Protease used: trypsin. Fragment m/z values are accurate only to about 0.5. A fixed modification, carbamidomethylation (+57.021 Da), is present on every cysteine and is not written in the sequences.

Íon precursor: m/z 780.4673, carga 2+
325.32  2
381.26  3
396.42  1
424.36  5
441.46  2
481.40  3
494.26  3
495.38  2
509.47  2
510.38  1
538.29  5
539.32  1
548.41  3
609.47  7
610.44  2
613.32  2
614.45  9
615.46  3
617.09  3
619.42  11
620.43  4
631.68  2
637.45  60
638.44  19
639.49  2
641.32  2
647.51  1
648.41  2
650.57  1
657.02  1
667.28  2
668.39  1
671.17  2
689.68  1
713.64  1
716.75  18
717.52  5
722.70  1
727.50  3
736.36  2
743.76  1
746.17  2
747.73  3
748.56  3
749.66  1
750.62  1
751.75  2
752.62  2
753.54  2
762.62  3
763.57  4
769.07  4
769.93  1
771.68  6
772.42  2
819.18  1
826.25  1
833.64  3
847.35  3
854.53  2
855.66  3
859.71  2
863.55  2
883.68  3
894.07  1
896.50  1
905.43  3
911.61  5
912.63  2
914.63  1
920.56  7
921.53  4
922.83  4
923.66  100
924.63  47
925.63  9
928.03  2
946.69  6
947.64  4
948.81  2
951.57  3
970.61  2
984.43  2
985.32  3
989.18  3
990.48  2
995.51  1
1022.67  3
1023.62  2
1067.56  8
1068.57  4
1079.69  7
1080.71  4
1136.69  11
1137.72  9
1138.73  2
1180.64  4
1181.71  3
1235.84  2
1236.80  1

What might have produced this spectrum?
GAPVVGGVPVLPTVAAR (near certain, 99%)

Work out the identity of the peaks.
923.66	y9
637.45	b8
924.63	y9 isotope
638.44	b8 isotope
716.75	y15++
619.42	b8-H2O
1136.69	y12
1137.72	y12 isotope
614.45	y6
1079.69	y11
946.69	b11
424.36	b5
538.29	b7
620.43	b8-H2O isotope
1080.71	y11 isotope
1022.67	y10
481.40	b6
727.50	y7
833.64	b10
615.46	y6 isotope
1023.62	y10 isotope
539.32	b7 isotope

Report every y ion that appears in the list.
y6, y7, y9, y10, y11, y12 and y15.

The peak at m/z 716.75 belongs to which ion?
Ion: y15++. m/z: 716.75. Corresponds to the last 15 residues (PVVGGVPVLPTVAAR), charge 2+.